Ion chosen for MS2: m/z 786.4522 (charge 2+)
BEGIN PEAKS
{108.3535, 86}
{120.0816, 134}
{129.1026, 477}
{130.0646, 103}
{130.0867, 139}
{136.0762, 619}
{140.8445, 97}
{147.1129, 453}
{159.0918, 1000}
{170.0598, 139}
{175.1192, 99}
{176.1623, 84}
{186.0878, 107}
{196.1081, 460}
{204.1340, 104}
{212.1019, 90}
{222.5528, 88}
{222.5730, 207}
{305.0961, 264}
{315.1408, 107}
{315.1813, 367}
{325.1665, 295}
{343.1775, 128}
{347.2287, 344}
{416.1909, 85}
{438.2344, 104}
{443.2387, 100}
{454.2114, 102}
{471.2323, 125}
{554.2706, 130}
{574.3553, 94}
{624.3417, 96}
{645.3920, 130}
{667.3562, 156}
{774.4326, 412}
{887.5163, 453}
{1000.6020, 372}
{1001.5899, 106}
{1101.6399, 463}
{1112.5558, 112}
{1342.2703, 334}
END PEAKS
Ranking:
1. (fo)-KWQTLIEANITVK 0.75
2. K(fo)WQTLIEANITVK 0.05
3. something else 0.20
The fragments leave the site open.
Source protein: Small ribosomal subunit protein eS1 (RPS1, A0A8S8ZXF1)
Fragment annotation under the best match:
147.1129 y1
347.2287 y3
574.3553 y5
645.3920 y6
774.4326 y7
887.5163 y8
1000.6020 y9
1101.6399 y10
343.1775 b2
471.2323 b3
1112.5558 b9
130.0867 y1-NH3
325.1665 b2-H2O
454.2114 b3-NH3
554.2706 b4-H2O
667.3562 b5-H2O
129.1026 a1
315.1813 a2
443.2387 a3
186.0878 internal AN
416.1909 internal WQT
159.0918 W immonium

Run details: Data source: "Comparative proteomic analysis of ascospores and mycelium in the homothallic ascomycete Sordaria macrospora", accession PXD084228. The analysed material came from Sordaria macrospora. The sample: genotype: wild type; medium: SWG medium. The peptides come from proteins digested with trypsin. Setup: Q Exactive HF, HCD.